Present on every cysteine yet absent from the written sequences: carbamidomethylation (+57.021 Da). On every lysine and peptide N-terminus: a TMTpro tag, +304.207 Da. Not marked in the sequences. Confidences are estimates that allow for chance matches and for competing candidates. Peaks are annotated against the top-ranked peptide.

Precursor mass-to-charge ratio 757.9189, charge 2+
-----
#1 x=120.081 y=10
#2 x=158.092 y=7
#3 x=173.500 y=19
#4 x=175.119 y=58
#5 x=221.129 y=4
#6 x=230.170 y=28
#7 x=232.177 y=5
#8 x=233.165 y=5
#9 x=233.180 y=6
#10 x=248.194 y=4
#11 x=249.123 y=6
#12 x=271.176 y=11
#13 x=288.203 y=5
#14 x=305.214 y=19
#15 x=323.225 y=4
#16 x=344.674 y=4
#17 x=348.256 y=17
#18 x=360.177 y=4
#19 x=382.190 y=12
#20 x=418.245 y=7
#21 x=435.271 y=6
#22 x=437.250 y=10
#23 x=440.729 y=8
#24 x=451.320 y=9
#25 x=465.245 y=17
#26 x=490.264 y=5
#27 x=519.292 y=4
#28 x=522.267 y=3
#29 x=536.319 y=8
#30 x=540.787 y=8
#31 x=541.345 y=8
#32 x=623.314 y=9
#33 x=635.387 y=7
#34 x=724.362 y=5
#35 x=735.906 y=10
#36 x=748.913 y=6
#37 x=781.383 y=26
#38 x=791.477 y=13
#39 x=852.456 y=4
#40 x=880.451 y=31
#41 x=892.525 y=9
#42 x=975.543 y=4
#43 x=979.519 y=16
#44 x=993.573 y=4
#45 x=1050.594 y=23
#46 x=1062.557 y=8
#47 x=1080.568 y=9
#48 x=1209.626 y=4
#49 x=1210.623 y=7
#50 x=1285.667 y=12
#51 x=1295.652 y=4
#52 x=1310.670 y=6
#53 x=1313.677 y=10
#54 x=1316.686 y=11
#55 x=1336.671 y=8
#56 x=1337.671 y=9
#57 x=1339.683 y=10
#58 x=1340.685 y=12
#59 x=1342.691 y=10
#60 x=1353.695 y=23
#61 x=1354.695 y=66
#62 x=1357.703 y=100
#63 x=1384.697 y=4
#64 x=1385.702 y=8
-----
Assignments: 175.119 (y1); 288.203 (y2); 435.271 (y3); 536.319 (y4); 635.387 (y5); 791.477 (y7); 892.525 (y8); 993.573 (y9); 1050.594 (y10); 465.245 (b1); 522.267 (b2); 623.314 (b3); 724.362 (b4); 781.383 (b5); 880.451 (b6); 979.519 (b7); 1080.568 (b8); 158.092 (y1-NH3); 271.176 (y2-NH3); 418.245 (y3-NH3); 519.292 (y4-NH3); 1062.557 (b8-H2O); 1209.626 (b9-H2O); 437.250 (a1); 852.456 (a6); 748.913 (precursor-H2O^2); 120.081 (immonium F); 305.214 (intact tag)
Interpretation: CGTTGVVTFIR
Estimated probability: 99%
Not ruled out: none
Modifications: only the fixed ones; Molecular formula: C60[13C]7H112N16[15N]2O19S; Monoisotopic mass: 1513.8247 Da; Intensity explained: 42%; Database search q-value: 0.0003; From protein: Protein phosphatase 1E (Ppm1e, Q80Z30); Protein positions: 325-335; Precursor neutral mass: 1513.823 Da; Order taken from the database: none

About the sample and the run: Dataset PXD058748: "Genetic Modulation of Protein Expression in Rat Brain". The sample derives from Rattus norvegicus. The sample: material: whole brain. The protein sample was treated with trypsin for digestion. Fragmentation by HCD; spectra measured on Orbitrap Fusion.